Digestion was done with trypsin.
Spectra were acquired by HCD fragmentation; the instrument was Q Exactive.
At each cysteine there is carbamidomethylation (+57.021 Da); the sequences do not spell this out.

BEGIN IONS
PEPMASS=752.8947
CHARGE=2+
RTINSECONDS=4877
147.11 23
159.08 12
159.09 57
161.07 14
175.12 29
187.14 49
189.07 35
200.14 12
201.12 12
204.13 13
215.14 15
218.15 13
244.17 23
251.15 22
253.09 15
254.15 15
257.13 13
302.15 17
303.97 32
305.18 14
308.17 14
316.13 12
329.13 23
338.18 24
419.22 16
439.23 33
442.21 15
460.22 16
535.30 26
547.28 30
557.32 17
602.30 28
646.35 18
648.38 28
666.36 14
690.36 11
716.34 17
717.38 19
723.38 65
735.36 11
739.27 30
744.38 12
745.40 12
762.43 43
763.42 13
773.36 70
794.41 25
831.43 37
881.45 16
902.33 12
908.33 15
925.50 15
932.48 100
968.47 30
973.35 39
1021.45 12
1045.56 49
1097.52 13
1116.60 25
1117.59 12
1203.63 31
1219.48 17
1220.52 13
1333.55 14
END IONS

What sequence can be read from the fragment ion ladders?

With m/z 752.8947 and charge 2+, the precursor has a neutral mass of 1503.775 Da.

y ladder, read from the C-terminal end, beginning with water plus a proton (19.018):
y1 147.11: +128.09 = K
y2 204.13: +57.02 = G
y3 305.18: +101.05 = T
y4 419.22: +114.04 = N
y5 547.28: +128.06 = Q
y6 646.35: +99.07 = V
y7 717.38: +71.03 = A
y8 831.43: +114.05 = N
y9 932.48: +101.05 = T
y10 1045.56: +113.08 = L/I
y11 1116.60: +71.04 = A
y12 1203.63: +87.03 = S
MH+ minus the last y ion: 301.15 = a gap (residues unknown)

b ladder, read from the N-terminal end, beginning with a proton (1.007):
b2 189.07: +188.06 = a gap, perhaps G + M, or S + T
b3 302.15: +113.08 = L/I
b5 460.22: +158.07 = a gap, perhaps A + S, or G + T

Partial sequence: [188.06 Da]LSALTNAVQNTGK. Mass does not tell L from I, so L stands for either.

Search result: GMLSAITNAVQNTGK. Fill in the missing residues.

- GM: calculated 188.062, observed 188.06
Peptide mass: 1503.772 Da (calculated).

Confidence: very high
What each peak is: 147.11 (y1); 161.07 (a2); 189.07 (b2); 204.13 (y2); 302.15 (b3); 305.18 (y3); 419.22 (y4); 442.21 (b5-H2O); 460.22 (b5); 547.28 (y5); 646.35 (y6); 717.38 (y7); 744.38 (p-NH3^2+); 831.43 (y8); 932.48 (y9); 1045.56 (y10); 1116.60 (y11); 1203.63 (y12)